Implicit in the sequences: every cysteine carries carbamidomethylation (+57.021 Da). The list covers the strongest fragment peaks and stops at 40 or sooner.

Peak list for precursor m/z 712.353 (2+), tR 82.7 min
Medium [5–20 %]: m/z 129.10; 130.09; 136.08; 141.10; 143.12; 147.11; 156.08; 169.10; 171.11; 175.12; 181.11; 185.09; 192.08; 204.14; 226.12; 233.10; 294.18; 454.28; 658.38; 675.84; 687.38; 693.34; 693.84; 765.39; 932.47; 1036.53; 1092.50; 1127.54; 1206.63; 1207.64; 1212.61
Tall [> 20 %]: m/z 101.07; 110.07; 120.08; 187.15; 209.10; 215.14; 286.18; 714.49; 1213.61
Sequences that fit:
  APQSFQNLEDFK | highly likely
Formula: C64H94N16O21; Theoretical neutral mass: 1422.6779 Da; Matched intensity: 22%; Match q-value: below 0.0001; From protein: MHD domain-containing protein (CAALFM_C400420CA, A0A1D8PL12); Taxon: Candida albicans; Neutral mass: 1422.691 Da; Order not shown by the fragments: A1-P2, S4-Q6, N7-D10
Peak identities: {"101.07": "imm. Q", "120.08": "imm. F", "129.10": "y1-H2O", "130.09": "y1-NH3", "141.10": "a2", "147.11": "y1", "169.10": "b2", "294.18": "y2", "765.39": "y6", "1127.54": "y9"}
Probably co-isolated: TIAVNTYGFHIGK, charge 2, m/z 710.89; its peaks: y2 204.14, b2 215.14, b3 286.18, y4 454.28, y9 1036.53, y11 1206.63

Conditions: Sample from Candida albicans. Sample details: material: isolated mitochondria; extract: FASP trypsin digest. Digestion of the proteins employed trypsin. Mass spectrometer: LTQ Orbitrap Elite. Fragmentation method: HCD.